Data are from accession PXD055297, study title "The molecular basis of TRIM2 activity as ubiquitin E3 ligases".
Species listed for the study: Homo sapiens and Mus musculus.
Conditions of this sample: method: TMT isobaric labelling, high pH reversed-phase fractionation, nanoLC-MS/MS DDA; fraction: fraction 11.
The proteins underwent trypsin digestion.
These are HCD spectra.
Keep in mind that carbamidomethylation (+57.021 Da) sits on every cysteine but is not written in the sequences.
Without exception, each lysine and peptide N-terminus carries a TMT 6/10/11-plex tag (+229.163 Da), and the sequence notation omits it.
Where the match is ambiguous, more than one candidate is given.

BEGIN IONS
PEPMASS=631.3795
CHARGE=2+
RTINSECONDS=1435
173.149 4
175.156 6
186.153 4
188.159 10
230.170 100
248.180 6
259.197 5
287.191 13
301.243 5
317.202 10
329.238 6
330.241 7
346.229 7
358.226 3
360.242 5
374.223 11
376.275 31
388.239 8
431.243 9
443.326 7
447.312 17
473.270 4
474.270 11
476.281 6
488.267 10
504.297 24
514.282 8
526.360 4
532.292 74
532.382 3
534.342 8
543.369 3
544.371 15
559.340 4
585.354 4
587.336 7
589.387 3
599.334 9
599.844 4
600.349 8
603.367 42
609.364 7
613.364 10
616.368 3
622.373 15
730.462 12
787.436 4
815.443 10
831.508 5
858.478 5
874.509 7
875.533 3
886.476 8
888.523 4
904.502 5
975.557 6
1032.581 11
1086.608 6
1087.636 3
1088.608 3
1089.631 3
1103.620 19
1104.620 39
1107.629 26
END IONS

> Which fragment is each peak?
376.275: y1 +K, 447.312: y2 +A, 534.342: y3 +S, 730.462: y5 +VP, 831.508: y6 +T, 888.523: y7 +G, 975.557: y8 +S, 287.191: b1 +G, 374.223: b2 +S, 431.243: b3 +G, 532.292: b4 +T, 815.443: b7 +VPS, 886.476: b8 +A, 514.282: b4-H2O, 259.197: a1, 346.229: a2, 504.297: a4, 622.373: parent-H2O++, 230.170: cleaved tag

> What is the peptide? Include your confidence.
* GSGTVPSAK 98%

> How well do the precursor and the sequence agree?
theoretical_mz=631.3794; error=+0.1 ppm.

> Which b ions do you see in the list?
b1, b2, b3, b4, b7 and b8.

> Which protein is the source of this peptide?
Neuron navigator 1 (Nav1, Q8CH77, Mus musculus), residues 216 to 224.

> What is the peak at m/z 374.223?
m/z 374.223 = b2; the first 2 residues (GS), charge 1+.